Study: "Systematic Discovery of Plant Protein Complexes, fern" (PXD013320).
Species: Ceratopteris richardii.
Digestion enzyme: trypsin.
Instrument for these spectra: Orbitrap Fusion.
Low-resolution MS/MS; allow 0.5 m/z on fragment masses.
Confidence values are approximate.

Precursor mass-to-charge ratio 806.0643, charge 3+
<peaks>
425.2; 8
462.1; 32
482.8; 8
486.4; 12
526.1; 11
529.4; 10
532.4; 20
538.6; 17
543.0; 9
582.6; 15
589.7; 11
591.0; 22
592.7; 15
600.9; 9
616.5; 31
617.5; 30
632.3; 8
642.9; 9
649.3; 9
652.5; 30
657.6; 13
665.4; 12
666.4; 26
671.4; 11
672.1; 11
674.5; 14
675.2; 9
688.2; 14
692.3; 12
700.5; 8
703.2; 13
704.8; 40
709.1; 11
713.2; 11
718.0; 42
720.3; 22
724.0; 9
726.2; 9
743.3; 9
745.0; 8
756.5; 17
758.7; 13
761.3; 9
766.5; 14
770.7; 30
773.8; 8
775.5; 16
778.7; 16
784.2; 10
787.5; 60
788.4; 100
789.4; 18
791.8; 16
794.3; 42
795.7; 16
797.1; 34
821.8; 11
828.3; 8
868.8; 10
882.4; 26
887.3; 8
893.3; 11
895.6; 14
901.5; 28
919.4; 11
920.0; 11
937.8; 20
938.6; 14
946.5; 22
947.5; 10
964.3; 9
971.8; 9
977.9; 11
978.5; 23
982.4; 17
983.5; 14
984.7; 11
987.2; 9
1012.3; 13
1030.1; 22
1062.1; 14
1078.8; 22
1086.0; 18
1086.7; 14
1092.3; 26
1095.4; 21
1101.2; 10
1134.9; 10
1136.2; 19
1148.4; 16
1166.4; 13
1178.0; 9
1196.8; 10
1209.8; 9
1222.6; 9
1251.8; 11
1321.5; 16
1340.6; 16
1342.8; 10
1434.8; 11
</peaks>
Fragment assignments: y(4) at 462.1 | y(6) at 666.4 | y(7) at 794.3 | y(8) at 895.6 | y(9) at 982.4 | y(10) at 1095.4 | y(11) at 1166.4 | b(6) at 543.0 | b(12) at 1092.3 | b(15) at 1321.5 | b(16)++ at 718.0 | b(17)++ at 761.3 | b(21)++ at 977.9 | y(16)-H2O++ at 787.5
Suggested sequence: NQGGGEGPQGPLASAISTQFGSVEK, probability 0.90
Mods: none
Chemical formula: C102H162N30O38
Monoisotopic mass: 2415.1666 Da
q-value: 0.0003
Source protein: Superoxide dismutase (KP509_21G003000, A0A8T2S8Y7)
Position in protein: 112-136
Protein's organism: Ceratopteris richardii
Measured neutral mass: 2415.171 Da
Stretches of unproven order: N1-E6, G7-L12, A13-S14, F20-G21, S22-K25